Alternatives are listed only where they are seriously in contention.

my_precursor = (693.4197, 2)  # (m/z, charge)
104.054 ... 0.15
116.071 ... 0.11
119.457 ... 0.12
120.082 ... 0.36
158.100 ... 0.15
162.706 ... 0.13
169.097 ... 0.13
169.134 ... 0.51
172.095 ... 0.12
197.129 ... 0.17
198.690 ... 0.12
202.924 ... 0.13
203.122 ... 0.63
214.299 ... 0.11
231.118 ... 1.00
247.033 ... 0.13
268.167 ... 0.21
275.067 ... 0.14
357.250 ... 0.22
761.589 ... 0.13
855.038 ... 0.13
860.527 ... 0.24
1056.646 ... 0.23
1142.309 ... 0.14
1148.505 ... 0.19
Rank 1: MVVPVAALFTPLK
Est. probability: 90%
Matched intensity: 65% | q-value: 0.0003 | Neutral mass: 1384.825 Da
Matched peaks:
104.05: immonium M
120.08: immonium F
169.13: internal VP-28
197.13: internal VP
203.12: a2
231.12: b2
268.17: internal PVA
357.25: y3
860.53: y8
1056.65: y10

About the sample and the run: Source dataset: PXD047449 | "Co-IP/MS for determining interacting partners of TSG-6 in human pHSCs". The sample originates from Homo sapiens. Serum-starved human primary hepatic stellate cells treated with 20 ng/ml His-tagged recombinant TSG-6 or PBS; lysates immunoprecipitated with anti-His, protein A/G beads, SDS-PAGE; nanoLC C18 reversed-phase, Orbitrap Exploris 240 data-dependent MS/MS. The sample: material: primary hepatic stellate cells; treatment: recombinant His-tagged TSG-6; time: 2 h; extract: anti-His tag co-immunoprecipitation. Protease for the digest: trypsin. Fragmented using HCD.